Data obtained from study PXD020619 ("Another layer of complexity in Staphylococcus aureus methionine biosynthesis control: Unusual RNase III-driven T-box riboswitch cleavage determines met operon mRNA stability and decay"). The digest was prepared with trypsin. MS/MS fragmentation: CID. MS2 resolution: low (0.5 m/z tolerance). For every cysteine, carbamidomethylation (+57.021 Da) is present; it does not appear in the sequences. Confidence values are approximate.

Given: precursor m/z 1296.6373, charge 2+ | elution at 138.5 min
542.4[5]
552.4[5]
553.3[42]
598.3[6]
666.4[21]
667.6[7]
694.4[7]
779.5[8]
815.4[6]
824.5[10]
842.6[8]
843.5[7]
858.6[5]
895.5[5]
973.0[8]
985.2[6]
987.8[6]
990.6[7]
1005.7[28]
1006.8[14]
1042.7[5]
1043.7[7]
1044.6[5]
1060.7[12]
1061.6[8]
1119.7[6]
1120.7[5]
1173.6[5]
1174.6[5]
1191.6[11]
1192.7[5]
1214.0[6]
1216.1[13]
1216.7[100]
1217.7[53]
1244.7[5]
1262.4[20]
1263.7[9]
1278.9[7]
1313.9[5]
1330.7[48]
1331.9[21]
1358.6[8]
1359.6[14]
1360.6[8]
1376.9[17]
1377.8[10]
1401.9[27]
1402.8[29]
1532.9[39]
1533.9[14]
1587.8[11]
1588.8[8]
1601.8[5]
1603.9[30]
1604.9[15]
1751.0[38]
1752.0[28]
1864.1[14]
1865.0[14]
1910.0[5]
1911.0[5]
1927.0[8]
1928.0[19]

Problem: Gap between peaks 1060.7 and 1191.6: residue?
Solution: Here the gap is 130.9, a match for methionine (M) with its residue mass of 131.0.

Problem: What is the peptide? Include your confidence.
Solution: SMADNPIIFAMANPNPEIIPDDAK(+8)
Confidence in the match: high, 99%

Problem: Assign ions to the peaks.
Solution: 553.3 -> y5; 666.4 -> y6; 779.5 -> y7; 1005.7 -> y9; 1119.7 -> y10; 1216.7 -> y11; 1330.7 -> y12; 1401.9 -> y13; 1532.9 -> y14; 1603.9 -> y15; 1751.0 -> y16; 1864.1 -> y17; 842.6 -> b8; 1060.7 -> b10; 1191.6 -> b11; 1376.9 -> b13; 1587.8 -> b15; 1927.0 -> b18; 987.8 -> y9-H2O; 1313.9 -> y12-NH3; 598.3 -> b6-H2O; 824.5 -> b8-H2O; 1042.7 -> b10-H2O; 1043.7 -> b10-NH3; 1173.6 -> b11-H2O; 1244.7 -> b12-H2O; 1358.6 -> b13-H2O; 1359.6 -> b13-NH3; 1910.0 -> b18-NH3; 1006.8 -> y9 13C; 1044.6 -> b10-NH3 13C; 1061.6 -> b10 13C; 1192.7 -> b11 13C; 1217.7 -> y11 13C; 1331.9 -> y12 13C; 1360.6 -> b13-NH3 13C; 1377.8 -> b13 13C; 1402.8 -> y13 13C; 1533.9 -> y14 13C; 1588.8 -> b15 13C; 1604.9 -> y15 13C; 1752.0 -> y16 13C; 1865.0 -> y17 13C; 1911.0 -> b18-NH3 13C